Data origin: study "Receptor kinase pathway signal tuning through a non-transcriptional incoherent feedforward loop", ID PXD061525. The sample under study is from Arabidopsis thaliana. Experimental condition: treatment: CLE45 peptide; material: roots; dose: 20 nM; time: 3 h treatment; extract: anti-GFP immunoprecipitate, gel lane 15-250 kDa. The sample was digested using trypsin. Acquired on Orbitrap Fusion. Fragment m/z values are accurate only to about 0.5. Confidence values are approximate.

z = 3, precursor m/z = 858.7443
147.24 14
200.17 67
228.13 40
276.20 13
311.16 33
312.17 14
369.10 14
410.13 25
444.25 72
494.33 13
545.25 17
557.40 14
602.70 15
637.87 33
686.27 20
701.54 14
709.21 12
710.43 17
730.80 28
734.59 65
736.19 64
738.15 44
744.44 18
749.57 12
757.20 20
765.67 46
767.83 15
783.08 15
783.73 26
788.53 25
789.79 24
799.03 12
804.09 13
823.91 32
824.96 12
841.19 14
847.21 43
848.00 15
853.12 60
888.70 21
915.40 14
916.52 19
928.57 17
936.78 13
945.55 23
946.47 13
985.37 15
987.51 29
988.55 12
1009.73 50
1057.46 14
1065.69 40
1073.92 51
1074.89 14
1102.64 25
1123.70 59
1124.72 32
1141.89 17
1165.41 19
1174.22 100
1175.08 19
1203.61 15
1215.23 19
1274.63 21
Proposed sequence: NLTVEKQDGEGEATDAKNETPAEK (0.99)
Elemental formula: C105H172N30O45
Calculated monoisotopic mass: 2573.2093 Da
Mass error: +0.7 ppm
Intensity explained: 56%
Order not shown by the fragments: N1-L2, Q7-D8, G11-E12, N18-E19, P21-A22
Peak identities:
147.24 14 y1
200.17 67 a2
228.13 40 b2
276.20 13 y2
311.16 33 b3-H2O
312.17 14 n/a
369.10 14 n/a
410.13 25 n/a
444.25 72 y4
494.33 13 y9++
545.25 17 y5
557.40 14 b5
602.70 15 n/a
637.87 33 y12++
686.27 20 b13++
701.54 14 n/a
709.21 12 n/a
710.43 17 n/a
730.80 28 y14++
734.59 65 n/a
736.19 64 n/a
738.15 44 n/a
744.44 18 n/a
749.57 12 y21+++
757.20 20 n/a
765.67 46 n/a
767.83 15 n/a
783.08 15 y22+++
783.73 26 n/a
788.53 25 y7
789.79 24 n/a
799.03 12 n/a
804.09 13 n/a
823.91 32 y16++
824.96 12 n/a
841.19 14 n/a
847.21 43 n/a
848.00 15 n/a
853.12 60 prec-H2O+++
888.70 21 n/a
915.40 14 n/a
916.52 19 y8
928.57 17 b8
936.78 13 n/a
945.55 23 y18++
946.47 13 n/a
985.37 15 b9
987.51 29 y9
988.55 12 y9 13C
1009.73 50 y19++
1057.46 14 b20-NH3++ or b20-H2O++
1065.69 40 n/a
1073.92 51 y20++
1074.89 14 n/a
1102.64 25 y10
1123.70 59 y21++
1124.72 32 n/a
1141.89 17 n/a
1165.41 19 n/a
1174.22 100 y22++
1175.08 19 n/a
1203.61 15 y11
1215.23 19 n/a
1274.63 21 y12